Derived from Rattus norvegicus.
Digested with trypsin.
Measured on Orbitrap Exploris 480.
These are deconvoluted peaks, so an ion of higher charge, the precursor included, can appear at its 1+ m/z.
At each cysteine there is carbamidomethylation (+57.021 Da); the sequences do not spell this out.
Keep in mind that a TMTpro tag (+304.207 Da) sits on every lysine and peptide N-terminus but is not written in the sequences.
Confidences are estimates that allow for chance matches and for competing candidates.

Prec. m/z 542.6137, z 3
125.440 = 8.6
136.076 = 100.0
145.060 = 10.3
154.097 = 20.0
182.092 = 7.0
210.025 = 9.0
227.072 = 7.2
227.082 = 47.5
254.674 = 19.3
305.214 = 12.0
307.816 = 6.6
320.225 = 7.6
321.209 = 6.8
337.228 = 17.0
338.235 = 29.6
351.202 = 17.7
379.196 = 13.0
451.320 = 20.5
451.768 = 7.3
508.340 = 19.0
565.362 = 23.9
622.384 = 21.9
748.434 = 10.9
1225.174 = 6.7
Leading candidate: TTSCCFGGK (prob. 90%)
Modified residues: only the fixed ones
Calculated monoisotopic mass: 1624.8198 Da
Cleavages seen: 3 of 8
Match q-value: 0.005
Protein match: Regucalcin (Rgn, Q03336)
Protein positions: 245-253
Organism: Rattus norvegicus
Neutral mass: 1624.819 Da
Order not shown by the fragments: T1-F6
Fragment matches:
254.674 y2++
305.214 tag ion
451.320 y1
508.340 y2
565.362 y3